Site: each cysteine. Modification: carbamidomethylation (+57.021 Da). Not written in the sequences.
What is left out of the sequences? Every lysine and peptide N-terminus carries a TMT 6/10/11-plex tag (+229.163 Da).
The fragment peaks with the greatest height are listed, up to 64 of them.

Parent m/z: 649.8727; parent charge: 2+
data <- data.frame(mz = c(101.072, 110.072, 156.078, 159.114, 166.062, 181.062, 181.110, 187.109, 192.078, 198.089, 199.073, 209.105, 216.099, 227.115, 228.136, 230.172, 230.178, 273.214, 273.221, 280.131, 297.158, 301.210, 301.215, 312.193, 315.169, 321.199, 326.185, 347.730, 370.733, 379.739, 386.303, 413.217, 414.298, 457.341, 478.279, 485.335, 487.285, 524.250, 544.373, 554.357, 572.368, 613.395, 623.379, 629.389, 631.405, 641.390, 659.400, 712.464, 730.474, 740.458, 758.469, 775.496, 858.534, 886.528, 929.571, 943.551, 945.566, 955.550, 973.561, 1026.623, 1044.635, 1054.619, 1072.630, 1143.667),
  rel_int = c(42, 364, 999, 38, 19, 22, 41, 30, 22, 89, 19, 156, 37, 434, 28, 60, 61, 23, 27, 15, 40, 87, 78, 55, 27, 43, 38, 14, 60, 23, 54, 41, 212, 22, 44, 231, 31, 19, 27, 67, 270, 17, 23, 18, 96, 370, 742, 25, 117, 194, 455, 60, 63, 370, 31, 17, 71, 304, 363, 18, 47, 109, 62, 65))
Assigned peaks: 101.072 (imm Q), 110.072 (imm H), 156.078 (y1), 159.114 (int SV-CO), 187.109 (int SV), 198.089 (int QS-H2O), 209.105 (y2-H2O), 216.099 (int QS), 227.115 (y2), 228.136 (int VQ), 230.172 (tag ion), 273.214 (a1), 297.158 (int SVQ-H2O), 301.210 (b1), 315.169 (int SVQ), 326.185 (y3), 386.303 (a2), 413.217 (y4), 414.298 (b2), 457.341 (a3), 485.335 (b3), 524.250 (y5-NH3), 544.373 (a4), 554.357 (b4-H2O), 572.368 (b4), 631.405 (a5), 641.390 (b5-H2O), 659.400 (b5), 730.474 (a6), 740.458 (b6-H2O), 758.469 (b6), 858.534 (a7), 886.528 (b7), 945.566 (a8), 955.550 (b8-H2O), 973.561 (b8), 1044.635 (a9), 1054.619 (b9-H2O), 1072.630 (b9), 1143.667 (b10)
Candidate peptides:
1. AIASSVQSVAH: 0.99
PTMs: only the fixed ones; Monoisotopic mass: 1297.7193 Da; Mass error: +8.9 ppm; Explained intensity: 90%; From protein: FMN-binding domain protein (Dhaf_0738, B8FW16); Species: Desulfitobacterium hafniense; Peptide ends: one end was not made by the enzyme; Stretches of unproven order: none

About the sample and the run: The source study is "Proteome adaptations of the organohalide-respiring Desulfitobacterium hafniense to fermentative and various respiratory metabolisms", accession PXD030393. Organism(s): Desulfitobacterium hafniense DCB-2. Digest: trypsin. Instrument: Orbitrap Fusion Lumos, HCD.